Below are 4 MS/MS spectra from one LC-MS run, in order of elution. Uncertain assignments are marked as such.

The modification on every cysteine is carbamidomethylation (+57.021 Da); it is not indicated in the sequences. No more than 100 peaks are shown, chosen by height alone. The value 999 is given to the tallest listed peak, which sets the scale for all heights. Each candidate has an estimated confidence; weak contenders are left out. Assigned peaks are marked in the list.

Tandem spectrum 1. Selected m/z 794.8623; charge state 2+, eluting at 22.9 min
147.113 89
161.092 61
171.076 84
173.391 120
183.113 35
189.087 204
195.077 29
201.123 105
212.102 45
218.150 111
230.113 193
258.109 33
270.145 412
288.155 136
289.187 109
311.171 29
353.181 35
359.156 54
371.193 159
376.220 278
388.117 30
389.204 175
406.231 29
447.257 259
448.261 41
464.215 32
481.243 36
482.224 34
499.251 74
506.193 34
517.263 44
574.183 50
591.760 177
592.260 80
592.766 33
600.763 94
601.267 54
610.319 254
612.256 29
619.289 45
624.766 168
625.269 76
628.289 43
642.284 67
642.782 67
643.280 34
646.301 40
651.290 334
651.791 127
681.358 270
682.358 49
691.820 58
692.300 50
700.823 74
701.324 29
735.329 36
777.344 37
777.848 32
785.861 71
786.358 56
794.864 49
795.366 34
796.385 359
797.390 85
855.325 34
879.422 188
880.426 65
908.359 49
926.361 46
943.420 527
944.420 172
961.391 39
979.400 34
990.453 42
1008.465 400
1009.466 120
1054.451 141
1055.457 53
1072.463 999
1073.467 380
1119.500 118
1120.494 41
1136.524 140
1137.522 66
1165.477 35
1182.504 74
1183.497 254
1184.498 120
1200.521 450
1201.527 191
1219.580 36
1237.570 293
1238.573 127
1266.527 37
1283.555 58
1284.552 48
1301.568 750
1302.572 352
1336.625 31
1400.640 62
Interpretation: none found

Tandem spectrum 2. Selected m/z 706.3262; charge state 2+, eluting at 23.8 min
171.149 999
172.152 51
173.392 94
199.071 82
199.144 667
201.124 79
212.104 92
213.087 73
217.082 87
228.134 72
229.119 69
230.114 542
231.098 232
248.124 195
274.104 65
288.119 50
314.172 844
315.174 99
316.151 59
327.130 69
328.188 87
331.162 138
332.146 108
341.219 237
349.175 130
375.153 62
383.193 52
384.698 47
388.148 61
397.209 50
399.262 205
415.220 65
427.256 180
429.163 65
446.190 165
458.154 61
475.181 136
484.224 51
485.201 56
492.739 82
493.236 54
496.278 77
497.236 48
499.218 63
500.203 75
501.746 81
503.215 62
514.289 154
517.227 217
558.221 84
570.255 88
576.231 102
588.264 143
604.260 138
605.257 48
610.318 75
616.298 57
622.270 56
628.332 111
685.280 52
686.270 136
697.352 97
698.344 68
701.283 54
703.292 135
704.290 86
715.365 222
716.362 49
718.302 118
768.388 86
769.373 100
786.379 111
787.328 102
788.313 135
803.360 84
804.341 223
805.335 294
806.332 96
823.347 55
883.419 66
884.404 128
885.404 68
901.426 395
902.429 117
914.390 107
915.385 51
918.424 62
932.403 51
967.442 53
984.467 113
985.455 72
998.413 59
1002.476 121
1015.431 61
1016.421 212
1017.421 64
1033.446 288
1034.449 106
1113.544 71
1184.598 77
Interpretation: none found

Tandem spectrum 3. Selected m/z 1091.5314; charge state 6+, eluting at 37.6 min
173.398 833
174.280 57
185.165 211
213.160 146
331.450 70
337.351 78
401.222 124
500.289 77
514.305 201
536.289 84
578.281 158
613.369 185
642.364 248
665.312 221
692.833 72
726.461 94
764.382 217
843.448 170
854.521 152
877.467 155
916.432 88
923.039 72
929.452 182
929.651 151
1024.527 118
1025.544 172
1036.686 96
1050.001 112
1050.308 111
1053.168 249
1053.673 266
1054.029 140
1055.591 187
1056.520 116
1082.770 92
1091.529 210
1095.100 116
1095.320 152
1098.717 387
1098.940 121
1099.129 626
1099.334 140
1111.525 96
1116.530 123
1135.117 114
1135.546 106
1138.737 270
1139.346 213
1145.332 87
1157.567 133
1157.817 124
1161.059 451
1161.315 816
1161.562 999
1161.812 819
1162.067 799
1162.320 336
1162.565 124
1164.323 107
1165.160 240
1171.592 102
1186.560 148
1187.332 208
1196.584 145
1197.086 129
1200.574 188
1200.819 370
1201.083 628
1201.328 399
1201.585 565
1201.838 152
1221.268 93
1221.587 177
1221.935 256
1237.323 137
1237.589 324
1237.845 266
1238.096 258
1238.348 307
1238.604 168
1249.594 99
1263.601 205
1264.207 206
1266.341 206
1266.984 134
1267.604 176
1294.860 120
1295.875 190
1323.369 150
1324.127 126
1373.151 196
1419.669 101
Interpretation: no confident match

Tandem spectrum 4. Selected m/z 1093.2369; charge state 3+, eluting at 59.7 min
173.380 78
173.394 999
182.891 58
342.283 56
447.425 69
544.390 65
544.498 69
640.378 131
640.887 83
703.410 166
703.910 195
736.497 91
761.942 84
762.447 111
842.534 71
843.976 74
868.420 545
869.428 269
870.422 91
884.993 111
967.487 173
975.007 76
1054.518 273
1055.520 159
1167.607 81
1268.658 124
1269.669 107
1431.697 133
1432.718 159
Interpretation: none found

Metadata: The sample comes from Ferrimicrobium acidiphilum DSM 19497. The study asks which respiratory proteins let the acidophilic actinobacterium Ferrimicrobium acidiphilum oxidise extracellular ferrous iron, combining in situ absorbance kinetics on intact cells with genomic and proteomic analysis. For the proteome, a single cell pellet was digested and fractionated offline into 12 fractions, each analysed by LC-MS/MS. Experimental condition: run type: fraction series; strain: DSM 19497; material: cells; fraction: basic reverse phase fraction 05. The peptides come from proteins digested with trypsin. Fragmentation was carried out by HCD, with Orbitrap Fusion as the instrument.